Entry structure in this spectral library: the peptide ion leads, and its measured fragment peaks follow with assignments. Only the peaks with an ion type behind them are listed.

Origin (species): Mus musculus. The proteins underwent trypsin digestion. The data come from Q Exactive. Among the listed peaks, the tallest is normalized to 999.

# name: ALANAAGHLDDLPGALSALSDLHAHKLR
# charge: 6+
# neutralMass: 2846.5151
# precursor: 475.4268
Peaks
(226.118,66) (int. PGA)
(381.230,222) (y6^2)
(416.298,112) (y3)
(437.772,260) (y7^2)
(453.209,62) (int. SDLH)
(481.205,89) (int. HLDD)
(495.288,172) (y8^2)
(529.796,82) (y9-H2O^2)
(538.802,958) (y9^2)
(553.357,503) (y4)
(586.338,107) (y10-H2O^2)
(595.344,624) (y10^2)
(607.370,78) (y5-NH3)
(624.394,999) (y5)
(630.863,334) (y11^2)
(665.372,121) (y12-H2O^2)
(674.379,681) (y12^2)
(706.362,82) (b8)
(730.922,78) (y13^2)
(761.453,797) (y6)
(794.952,65) (y15^2)
(874.536,366) (y7)
(989.572,314) (y8)
(1032.480,102) (b11-NH3)
(1049.501,973) (b11)
(1058.580,122) (y9-H2O)
(1076.597,818) (y9)
(1145.562,86) (b12-NH3)
(1162.586,578) (b12)
(1189.679,266) (y10)
(1260.722,123) (y11)
(1316.658,62) (b14)
(1347.745,86) (y12)
//
Estimated confidence: very high

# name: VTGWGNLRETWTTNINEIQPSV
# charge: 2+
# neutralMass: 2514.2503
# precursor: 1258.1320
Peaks
(302.171,62) (y3)
(412.219,50) (y4-H2O)
(799.890,34) (b14-H2O^2)
(808.894,28) (b14^2)
(865.435,44) (b15^2)
(884.472,41) (b8)
(977.970,42) (b17-H2O^2)
(985.519,29) (a9)
(986.982,75) (b17^2)
(1013.512,55) (b9)
(1086.574,39) (a10)
(1114.565,108) (b10)
(1272.649,120) (a11)
(1300.644,216) (b11)
(1373.694,77) (a12)
(1383.675,76) (b12-H2O)
(1401.692,177) (b12)
(1474.750,78) (a13)
(1484.731,64) (b13-H2O)
(1502.740,168) (b13)
(1588.785,75) (a14)
(1598.768,59) (b14-H2O)
(1616.781,322) (b14)
(1701.873,464) (a15)
(1712.846,39) (b15-NH3)
(1729.867,254) (b15)
(1770.862,66) (y15-NH3)
(1787.898,41) (y15)
(1815.910,65) (a16)
(1843.904,202) (b16)
(1944.953,350) (a17)
(1955.942,85) (b17-NH3)
(1972.952,999) (b17)
(2058.042,339) (a18)
(2086.040,399) (b18)
(2186.101,829) (a19)
(2197.078,75) (b19-NH3)
(2214.095,874) (b19)
//
Estimated confidence: very high